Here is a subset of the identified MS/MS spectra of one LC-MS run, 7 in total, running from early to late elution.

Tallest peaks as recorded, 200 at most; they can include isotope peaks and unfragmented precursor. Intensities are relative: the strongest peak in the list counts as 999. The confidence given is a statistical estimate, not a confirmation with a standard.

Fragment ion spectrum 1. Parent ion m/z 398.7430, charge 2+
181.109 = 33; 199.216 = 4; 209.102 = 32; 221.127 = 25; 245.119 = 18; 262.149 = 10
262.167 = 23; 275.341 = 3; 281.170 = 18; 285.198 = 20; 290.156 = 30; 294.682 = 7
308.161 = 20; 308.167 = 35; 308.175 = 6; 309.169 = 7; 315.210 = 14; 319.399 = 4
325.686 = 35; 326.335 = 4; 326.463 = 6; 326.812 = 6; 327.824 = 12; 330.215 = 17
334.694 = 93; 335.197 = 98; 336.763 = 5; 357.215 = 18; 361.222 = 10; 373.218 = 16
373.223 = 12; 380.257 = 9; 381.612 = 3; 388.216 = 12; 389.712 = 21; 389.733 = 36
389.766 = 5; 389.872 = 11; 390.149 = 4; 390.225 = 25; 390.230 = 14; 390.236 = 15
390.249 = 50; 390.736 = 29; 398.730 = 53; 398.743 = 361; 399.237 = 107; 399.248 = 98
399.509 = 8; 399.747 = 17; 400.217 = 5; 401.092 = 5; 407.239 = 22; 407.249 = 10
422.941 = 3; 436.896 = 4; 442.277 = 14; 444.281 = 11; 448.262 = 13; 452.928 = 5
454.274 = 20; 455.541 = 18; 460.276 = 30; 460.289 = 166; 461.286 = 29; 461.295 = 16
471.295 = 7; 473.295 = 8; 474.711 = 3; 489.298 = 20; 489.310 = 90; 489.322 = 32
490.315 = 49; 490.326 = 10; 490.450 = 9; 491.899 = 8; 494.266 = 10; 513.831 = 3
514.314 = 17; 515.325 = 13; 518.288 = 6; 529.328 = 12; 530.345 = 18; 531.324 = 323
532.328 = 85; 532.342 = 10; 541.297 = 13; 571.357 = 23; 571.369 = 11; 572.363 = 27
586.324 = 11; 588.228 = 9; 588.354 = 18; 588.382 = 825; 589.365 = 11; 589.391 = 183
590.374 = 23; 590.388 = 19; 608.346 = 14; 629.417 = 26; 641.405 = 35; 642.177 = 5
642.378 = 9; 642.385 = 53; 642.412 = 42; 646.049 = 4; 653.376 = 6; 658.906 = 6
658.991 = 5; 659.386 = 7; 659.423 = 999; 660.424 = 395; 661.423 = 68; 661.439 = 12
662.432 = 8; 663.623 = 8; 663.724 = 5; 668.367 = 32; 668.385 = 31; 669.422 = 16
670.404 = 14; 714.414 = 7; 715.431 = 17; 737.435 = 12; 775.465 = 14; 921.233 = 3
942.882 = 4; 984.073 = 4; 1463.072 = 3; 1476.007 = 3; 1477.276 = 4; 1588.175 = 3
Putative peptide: HAVVSRK
Conf.: 99%
Also possible: none found
Elemental formula: C34H61N13O9
Monoisotopic mass: 795.4715 Da
Error: -0.1 ppm
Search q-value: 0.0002
Assigned peaks:
y6	659.423
y5	588.382
y6 isotope	660.424
precursor^2+	398.743
y5 isotope	589.391
precursor^2+ isotope	399.248
y4	489.310
y6 2nd isotope	661.423
y6-NH3	642.385
y3	390.249
y4 isotope	490.315
precursor-H2O^2+	389.733
y6-H2O	641.405
b3	308.167
b6^2+	325.686
a2	181.109
b2	209.102
b3-H2O	290.156
precursor-NH3^2+	390.225
y5-NH3	571.357
b4	407.239
y6^2+	330.215
precursor^2+ 2nd isotope	399.747
y3-NH3	373.218
int. VVSR	442.277
b5	494.266
y6 3rd isotope	662.432
b3 isotope	309.169
y4-H2O	471.295

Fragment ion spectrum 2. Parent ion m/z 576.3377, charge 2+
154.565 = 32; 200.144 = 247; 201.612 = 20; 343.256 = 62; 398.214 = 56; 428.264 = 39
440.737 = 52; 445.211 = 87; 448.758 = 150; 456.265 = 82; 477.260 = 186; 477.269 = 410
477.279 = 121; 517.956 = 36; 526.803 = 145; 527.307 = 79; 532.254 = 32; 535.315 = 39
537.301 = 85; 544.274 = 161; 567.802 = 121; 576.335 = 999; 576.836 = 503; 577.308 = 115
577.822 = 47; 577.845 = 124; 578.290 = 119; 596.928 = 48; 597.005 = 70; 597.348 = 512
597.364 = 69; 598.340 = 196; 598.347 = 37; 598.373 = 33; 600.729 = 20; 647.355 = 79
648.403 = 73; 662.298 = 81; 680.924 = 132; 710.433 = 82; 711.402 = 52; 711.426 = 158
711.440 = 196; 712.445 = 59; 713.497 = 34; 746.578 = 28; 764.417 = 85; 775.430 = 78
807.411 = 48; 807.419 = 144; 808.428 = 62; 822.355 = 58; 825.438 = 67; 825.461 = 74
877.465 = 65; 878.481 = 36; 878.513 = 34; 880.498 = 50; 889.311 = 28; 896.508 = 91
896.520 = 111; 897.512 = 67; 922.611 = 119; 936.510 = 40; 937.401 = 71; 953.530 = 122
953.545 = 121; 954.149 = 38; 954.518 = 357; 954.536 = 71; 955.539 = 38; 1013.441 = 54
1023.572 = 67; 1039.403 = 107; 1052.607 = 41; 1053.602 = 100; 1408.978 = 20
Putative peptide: VVGWIAHNKK
Conf.: 99%
Also possible: none found
Elemental formula: C54H86N16O12
Monoisotopic mass: 1150.6611 Da
Error: -0.2 ppm
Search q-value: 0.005
Assigned peaks:
precursor^2+	576.335
y5	597.348
precursor^2+ isotope	576.836
y8^2+	477.269
y7^2+	448.758
y9^2+	526.803
y8	953.530
y7	896.508
y6	710.433
y9^2+ isotope	527.307
y7 isotope	897.512
b8	877.465
y9	1052.607
y8-NH3	936.510
y5 isotope	598.347

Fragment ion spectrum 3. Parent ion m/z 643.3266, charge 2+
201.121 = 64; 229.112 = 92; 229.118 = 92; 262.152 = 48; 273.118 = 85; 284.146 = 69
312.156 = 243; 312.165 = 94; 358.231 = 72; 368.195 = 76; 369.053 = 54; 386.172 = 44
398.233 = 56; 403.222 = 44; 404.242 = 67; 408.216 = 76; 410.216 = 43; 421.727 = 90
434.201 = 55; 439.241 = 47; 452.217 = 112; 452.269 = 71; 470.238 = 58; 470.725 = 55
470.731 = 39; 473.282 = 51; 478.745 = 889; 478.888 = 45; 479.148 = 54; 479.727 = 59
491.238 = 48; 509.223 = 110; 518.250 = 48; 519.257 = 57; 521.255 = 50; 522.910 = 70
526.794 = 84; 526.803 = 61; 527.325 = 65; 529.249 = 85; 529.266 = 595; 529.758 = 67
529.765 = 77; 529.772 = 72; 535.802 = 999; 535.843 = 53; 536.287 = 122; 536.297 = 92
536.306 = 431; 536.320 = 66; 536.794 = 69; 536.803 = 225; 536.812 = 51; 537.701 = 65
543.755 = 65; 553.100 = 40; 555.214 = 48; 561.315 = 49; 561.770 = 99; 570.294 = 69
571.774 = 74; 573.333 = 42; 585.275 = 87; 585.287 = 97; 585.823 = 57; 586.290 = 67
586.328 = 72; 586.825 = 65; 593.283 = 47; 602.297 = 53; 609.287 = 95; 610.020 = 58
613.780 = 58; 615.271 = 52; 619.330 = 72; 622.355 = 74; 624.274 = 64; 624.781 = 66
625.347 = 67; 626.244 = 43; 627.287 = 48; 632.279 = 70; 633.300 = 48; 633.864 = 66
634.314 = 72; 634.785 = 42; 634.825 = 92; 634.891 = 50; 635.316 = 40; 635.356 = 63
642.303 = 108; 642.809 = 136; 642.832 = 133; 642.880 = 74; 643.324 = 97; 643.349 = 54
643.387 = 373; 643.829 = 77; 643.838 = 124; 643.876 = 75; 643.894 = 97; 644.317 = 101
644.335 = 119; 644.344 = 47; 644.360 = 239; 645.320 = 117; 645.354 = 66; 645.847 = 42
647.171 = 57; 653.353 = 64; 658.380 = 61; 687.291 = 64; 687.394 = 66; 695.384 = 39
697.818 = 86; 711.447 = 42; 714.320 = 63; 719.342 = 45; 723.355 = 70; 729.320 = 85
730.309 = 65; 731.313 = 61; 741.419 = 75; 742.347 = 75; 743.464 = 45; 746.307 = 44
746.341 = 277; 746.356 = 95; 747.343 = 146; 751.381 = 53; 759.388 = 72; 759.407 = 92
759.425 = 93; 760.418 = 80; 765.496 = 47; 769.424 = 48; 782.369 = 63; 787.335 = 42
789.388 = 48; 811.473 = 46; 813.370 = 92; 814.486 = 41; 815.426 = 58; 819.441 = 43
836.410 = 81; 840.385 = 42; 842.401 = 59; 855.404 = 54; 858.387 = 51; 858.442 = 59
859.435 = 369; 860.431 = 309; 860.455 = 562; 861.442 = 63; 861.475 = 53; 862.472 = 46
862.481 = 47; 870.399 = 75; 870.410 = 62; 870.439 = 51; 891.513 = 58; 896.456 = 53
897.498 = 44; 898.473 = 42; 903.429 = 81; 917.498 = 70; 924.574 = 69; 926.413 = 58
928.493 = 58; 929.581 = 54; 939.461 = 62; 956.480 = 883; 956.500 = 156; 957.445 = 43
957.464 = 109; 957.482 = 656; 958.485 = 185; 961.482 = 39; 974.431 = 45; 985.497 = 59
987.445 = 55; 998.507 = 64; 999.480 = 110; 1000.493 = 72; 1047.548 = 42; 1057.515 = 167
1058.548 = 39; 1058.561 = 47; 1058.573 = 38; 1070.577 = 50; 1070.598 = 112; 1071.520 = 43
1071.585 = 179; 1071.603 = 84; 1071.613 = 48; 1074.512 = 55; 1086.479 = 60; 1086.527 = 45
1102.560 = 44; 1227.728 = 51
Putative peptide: EVTPLNNDLDR
Conf.: 90%
Also possible: none found
Elemental formula: C53H88N16O21
Monoisotopic mass: 1284.6310 Da
Error: +5.9 ppm
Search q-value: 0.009
Assigned peaks:
y8^2+	478.745
y8	956.480
y9^2+	529.266
y7	859.435
y6	746.341
b3-H2O	312.156
y9	1057.515
y6 isotope	747.343
precursor^2+	643.324
b2	229.118
y2-NH3	273.118
y6-NH3	729.320
y9^2+ isotope	529.765
precursor^2+ isotope	643.829
y9^2+ isotope	529.772
precursor-H2O^2+	634.314
y10-NH3^2+	570.294
a2	201.121
y8-NH3	939.461
y7-NH3	842.401
y5-NH3	615.271
y4	518.250

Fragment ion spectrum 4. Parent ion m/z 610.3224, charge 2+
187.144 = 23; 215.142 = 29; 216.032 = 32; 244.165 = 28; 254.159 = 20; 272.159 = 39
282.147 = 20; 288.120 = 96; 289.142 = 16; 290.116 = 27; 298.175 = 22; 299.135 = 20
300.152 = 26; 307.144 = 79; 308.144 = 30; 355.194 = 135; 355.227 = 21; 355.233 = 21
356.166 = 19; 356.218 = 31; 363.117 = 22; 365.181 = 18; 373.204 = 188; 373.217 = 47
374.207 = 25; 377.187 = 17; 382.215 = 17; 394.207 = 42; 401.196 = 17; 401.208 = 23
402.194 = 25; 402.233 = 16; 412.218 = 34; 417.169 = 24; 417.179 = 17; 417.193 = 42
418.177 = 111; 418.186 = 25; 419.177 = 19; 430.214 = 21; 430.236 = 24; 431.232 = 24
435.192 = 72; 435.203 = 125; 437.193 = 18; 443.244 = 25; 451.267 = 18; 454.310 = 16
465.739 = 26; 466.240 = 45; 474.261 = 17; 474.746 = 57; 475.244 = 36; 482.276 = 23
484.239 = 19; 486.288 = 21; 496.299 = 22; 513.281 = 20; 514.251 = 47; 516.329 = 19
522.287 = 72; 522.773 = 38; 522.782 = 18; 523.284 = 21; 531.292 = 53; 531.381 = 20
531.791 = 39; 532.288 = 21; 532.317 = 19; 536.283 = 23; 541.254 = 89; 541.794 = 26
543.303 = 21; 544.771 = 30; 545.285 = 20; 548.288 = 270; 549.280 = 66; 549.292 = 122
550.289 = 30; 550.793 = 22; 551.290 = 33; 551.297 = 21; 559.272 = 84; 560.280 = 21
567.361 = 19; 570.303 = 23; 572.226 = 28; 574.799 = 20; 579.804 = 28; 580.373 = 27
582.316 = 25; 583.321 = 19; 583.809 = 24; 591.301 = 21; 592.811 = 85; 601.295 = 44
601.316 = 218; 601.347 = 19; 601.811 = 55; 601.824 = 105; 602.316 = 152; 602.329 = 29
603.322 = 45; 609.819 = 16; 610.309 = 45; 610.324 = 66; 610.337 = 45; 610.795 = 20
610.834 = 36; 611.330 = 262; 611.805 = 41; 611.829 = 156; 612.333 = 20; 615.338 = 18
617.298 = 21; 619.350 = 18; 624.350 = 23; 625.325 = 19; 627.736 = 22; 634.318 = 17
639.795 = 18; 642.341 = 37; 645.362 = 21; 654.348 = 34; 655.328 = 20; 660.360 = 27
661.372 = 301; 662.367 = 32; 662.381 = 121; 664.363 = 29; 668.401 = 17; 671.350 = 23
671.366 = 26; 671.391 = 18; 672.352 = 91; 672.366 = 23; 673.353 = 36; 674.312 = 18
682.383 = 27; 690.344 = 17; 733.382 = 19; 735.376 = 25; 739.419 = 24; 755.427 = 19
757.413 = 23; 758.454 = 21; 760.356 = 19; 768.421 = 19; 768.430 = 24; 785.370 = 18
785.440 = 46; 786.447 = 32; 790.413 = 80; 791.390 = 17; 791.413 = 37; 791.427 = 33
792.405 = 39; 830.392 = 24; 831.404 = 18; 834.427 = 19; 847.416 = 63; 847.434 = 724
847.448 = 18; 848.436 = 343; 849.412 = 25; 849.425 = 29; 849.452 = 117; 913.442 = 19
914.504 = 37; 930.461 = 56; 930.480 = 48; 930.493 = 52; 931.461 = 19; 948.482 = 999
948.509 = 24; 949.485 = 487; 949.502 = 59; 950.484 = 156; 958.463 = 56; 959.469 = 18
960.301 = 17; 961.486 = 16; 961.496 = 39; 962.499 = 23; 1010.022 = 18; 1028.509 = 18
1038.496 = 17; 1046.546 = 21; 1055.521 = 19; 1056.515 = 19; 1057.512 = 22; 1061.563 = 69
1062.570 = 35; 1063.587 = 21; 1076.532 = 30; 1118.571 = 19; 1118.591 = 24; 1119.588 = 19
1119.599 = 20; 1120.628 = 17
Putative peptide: TGLTGEILQC[Carbamidomethyl]K
Conf.: 99%
Also possible: none found
Elemental formula: C51H90N14O18S
Monoisotopic mass: 1218.6278 Da
Error: +2.0 ppm
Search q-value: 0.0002
Assigned peaks:
y8	948.482
y7	847.434
y8 isotope	949.485
y7 isotope	848.436
y5	661.372
y4	548.288
precursor-H2O^2+	601.316
b4	373.204
y8 2nd isotope	950.484
b4-H2O	355.194
y3	435.203
y4 isotope	549.292
y5 isotope	662.381
y3-NH3	418.177
int. TGE	288.120
b7	672.352
b6-H2O	541.254
b6	559.272
y6	790.413
y2	307.144
y9-H2O^2+	522.287
y9	1061.563
precursor^2+	610.324
y8^2+	474.746
y9^2+	531.292
y8-H2O	930.480
b8	785.440
y8-NH3^2+	466.240
y3-H2O	417.193
y9^2+ isotope	531.791
b3	272.159
y9-NH3^2+	522.773
y6 isotope	791.413
b7 isotope	673.353
y8^2+ isotope	475.244
y9 isotope	1062.570
b5-H2O	412.218
b7-H2O	654.348
y10-NH3^2+	551.290
b8 isotope	786.447
int. EIL	356.218
y2 isotope	308.144
a3	244.165
y2-NH3	290.116
y8-H2O^2+	465.739
b4 isotope	374.207
b5	430.236
y7-NH3	830.392
y10	1118.591
b10-NH3 isotope	1057.512
b6 isotope	560.280
int. ILQ	355.233
y10 isotope	1119.599
y3-NH3 isotope	419.177
b10-NH3	1056.515
y10 isotope	1119.588
b10-H2O	1055.521
a5	402.233

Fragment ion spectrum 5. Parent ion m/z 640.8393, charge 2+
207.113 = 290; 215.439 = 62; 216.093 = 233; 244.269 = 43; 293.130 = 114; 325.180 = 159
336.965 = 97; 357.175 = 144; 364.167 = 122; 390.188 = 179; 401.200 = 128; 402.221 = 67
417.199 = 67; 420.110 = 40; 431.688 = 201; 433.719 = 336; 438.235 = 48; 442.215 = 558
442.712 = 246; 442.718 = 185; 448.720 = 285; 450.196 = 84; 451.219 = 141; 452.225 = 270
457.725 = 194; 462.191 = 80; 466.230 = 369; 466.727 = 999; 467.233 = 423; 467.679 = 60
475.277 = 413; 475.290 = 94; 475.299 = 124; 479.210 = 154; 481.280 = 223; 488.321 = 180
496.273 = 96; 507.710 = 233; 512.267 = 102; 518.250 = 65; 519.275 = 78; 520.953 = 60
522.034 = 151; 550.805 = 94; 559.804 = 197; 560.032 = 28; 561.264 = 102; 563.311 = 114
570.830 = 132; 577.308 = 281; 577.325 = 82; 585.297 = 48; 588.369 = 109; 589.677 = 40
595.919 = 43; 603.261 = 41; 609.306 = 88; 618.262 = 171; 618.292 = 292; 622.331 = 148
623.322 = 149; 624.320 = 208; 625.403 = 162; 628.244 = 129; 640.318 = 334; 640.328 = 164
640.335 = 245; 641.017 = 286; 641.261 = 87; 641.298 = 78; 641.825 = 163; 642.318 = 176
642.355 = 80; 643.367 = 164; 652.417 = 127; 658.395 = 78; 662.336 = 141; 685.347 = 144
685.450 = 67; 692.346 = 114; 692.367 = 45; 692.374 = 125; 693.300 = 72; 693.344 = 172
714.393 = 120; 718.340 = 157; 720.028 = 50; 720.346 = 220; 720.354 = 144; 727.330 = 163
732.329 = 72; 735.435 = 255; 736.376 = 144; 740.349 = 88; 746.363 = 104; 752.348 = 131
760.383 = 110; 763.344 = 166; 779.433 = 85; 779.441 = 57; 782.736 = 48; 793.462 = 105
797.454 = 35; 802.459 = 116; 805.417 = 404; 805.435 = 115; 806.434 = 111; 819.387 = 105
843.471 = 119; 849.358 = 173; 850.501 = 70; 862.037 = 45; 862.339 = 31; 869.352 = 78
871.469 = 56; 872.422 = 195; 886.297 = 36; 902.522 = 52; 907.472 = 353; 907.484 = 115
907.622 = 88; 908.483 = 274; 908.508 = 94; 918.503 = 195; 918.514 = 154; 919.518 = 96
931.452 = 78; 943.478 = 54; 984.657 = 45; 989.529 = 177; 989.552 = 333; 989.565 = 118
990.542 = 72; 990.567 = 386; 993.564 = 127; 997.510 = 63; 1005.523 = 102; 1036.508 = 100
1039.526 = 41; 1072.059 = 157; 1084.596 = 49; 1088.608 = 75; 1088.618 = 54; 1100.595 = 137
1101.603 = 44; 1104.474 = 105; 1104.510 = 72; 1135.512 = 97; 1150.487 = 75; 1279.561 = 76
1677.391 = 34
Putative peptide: YQAILDTVTEK
Conf.: 90%
Also possible: none found
Elemental formula: C57H93N13O20
Monoisotopic mass: 1279.6660 Da
Error: -1.5 ppm
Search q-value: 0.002
Assigned peaks:
b7	805.417
y9	989.552
y8	918.514
y10-NH3	1100.595
y7	805.435
y6	692.346
y7 isotope	806.434
b9	1005.523
y8 isotope	919.518
y10-NH3^2+	550.805
y5	577.325
y10-NH3 isotope	1101.603

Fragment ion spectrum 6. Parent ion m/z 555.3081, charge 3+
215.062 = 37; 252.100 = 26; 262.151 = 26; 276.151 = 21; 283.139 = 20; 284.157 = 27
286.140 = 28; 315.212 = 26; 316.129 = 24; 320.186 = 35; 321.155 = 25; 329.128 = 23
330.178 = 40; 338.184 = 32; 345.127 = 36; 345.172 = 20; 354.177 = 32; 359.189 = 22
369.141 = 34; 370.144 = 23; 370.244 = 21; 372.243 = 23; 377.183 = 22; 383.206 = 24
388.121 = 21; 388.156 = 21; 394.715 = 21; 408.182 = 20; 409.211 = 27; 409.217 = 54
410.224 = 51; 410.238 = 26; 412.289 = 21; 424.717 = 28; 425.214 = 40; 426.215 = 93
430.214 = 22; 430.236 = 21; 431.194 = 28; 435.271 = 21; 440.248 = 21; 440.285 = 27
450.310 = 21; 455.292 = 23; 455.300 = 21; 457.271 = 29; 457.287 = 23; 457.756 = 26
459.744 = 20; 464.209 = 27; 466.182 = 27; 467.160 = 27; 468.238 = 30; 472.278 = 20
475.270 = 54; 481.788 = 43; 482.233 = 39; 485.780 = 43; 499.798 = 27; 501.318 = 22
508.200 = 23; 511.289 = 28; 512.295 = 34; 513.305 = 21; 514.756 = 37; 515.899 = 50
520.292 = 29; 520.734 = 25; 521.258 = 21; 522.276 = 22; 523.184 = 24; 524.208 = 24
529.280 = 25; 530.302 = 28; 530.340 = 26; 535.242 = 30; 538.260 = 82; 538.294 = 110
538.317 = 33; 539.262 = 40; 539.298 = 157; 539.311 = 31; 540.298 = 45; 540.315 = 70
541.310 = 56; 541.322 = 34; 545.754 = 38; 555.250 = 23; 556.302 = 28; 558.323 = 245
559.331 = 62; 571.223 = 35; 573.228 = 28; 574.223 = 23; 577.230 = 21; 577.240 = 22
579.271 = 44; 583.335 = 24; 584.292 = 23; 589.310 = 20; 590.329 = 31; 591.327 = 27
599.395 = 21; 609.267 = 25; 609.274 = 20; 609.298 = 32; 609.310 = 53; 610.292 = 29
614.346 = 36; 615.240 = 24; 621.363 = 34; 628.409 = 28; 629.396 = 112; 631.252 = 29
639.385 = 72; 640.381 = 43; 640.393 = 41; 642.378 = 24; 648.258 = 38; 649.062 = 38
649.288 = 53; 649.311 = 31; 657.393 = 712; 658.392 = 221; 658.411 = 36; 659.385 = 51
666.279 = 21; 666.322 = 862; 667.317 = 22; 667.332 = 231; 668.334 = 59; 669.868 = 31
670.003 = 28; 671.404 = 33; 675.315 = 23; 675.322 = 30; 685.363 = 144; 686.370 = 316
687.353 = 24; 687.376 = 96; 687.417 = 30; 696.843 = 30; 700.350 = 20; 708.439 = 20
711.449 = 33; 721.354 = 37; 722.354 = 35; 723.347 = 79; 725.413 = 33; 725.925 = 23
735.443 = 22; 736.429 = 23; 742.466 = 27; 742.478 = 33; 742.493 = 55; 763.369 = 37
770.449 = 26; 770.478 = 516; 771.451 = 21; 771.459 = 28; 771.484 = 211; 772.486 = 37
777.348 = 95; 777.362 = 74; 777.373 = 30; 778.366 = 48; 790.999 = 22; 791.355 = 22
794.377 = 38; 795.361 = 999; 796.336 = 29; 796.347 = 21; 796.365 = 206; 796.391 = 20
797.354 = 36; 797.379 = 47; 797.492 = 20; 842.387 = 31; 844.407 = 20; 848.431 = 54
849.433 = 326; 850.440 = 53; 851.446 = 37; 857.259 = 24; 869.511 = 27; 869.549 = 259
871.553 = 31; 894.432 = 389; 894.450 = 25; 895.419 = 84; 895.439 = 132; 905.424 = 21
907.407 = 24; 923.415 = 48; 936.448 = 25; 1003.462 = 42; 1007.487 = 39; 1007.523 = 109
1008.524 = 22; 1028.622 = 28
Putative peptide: KAGVTTVIVEGAEAYR
Conf.: 99%
Also possible: none found
Elemental formula: C73H122N20O24
Monoisotopic mass: 1662.8941 Da
Error: +5.0 ppm
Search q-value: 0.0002
Assigned peaks:
y7	795.361
y6	666.322
b7	657.393
b8	770.478
y8	894.432
b9	869.549
b6	558.323
y6 isotope	667.332
b7 isotope	658.392
b8 isotope	771.484
y7 isotope	796.365
y8 isotope	895.439
a7	629.396
y9	1007.523
y7-H2O	777.348
y4	538.260
b7-H2O	639.385
b6-H2O	540.315
b6 isotope	559.331
y6 2nd isotope	668.334
y3	409.217
y6-NH3	649.288
b7-H2O isotope	640.393
y4 isotope	539.262
b8 2nd isotope	772.486
b6-H2O isotope	541.322
a8	742.478
y5	609.298
y2	338.184
b5	457.271
int. VEG	286.140
b10^2+	499.798
y2-NH3	321.155
y9 isotope	1008.524
b5-NH3	440.248
b9^2+	435.271

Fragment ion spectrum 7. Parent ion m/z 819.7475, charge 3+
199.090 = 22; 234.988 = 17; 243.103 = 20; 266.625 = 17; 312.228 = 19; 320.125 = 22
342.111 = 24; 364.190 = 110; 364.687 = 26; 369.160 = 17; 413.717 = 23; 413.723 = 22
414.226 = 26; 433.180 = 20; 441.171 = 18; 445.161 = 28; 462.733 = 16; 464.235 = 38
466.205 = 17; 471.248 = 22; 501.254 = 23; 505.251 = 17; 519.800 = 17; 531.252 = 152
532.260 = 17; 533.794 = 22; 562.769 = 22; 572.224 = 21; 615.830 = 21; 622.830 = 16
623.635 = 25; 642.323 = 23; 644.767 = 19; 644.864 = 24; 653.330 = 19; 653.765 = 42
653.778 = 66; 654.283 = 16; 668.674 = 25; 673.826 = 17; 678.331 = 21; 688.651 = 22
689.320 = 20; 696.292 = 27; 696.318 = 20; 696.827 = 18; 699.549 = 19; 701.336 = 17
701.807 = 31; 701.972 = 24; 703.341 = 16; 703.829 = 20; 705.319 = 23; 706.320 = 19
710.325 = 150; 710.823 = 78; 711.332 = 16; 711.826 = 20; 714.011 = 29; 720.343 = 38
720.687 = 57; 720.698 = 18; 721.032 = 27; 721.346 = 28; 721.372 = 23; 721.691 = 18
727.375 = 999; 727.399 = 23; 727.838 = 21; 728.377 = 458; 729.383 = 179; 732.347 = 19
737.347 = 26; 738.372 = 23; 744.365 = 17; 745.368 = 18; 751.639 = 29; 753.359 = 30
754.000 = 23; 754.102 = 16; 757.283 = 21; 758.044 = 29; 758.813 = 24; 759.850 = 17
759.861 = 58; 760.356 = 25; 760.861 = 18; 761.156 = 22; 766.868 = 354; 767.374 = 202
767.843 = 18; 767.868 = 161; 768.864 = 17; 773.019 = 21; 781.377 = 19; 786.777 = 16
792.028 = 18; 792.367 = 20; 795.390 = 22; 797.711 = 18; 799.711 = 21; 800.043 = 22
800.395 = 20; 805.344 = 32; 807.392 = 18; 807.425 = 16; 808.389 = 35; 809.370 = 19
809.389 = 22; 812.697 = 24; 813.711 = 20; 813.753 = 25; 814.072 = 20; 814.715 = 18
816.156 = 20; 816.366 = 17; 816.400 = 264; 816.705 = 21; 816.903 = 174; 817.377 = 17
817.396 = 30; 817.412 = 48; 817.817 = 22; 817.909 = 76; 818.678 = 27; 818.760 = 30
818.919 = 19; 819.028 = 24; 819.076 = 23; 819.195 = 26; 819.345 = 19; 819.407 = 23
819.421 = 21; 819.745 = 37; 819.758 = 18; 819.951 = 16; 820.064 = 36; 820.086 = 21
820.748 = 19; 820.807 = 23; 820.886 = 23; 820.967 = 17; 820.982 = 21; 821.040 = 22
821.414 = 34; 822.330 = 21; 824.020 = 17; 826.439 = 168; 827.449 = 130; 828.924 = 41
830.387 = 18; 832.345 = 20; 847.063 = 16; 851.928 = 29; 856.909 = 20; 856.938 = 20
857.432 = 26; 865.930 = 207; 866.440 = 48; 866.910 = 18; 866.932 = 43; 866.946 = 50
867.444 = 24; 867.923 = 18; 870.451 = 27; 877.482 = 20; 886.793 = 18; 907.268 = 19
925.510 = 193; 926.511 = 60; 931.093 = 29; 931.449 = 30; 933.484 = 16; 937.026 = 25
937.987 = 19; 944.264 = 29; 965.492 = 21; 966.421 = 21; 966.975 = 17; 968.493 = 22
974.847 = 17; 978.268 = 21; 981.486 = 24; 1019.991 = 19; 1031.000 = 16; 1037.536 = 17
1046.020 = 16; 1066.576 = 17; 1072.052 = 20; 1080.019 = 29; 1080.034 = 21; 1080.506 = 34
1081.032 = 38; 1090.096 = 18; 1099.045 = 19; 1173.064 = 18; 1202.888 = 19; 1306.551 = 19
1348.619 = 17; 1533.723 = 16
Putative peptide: ADEEFLNSREDIIVVPVPDSGR
Conf.: 90%
Also possible: none found
Elemental formula: C106H169N29O38
Monoisotopic mass: 2456.2183 Da
Error: +1.0 ppm
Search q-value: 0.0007
Assigned peaks:
y7	727.375
y7 isotope	728.377
b13^2+	766.868
b14^2+	816.400
b15^2+	865.930
b13^2+ isotope	767.374
y9	925.510
y7 2nd isotope	729.383
b14^2+ isotope	816.903
y8	826.439
y5	531.252
b12^2+	710.325
y8 isotope	827.449
y7^2+	364.190
b12^2+ isotope	710.823
b11^2+	653.778
y9 isotope	926.511
precursor^3+	819.745
b12-NH3^2+	701.807
b4	445.161
b15-NH3^2+	857.432
precursor-H2O^3+	813.753
b6	705.319
int. EDII	471.248
y8^2+	413.723
precursor-NH3^3+	814.072
b15-H2O^2+	856.938
b11	1306.551
int. IVV	312.228
b11-H2O^2+	644.767
b6 isotope	706.320
b14-H2O^2+	807.392
y10^2+	519.800
y5 isotope	532.260
b11^2+ isotope	654.283

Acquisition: The biological source of the sample is Candidatus Lokiarchaeum ossiferum. Sample details: material: formaldehyde-crosslinked cell lysate; treatment: IgG beads (control); extract: immunoprecipitation, on-bead digest. Proteins were proteolysed with trypsin. Recorded on timsTOF HT.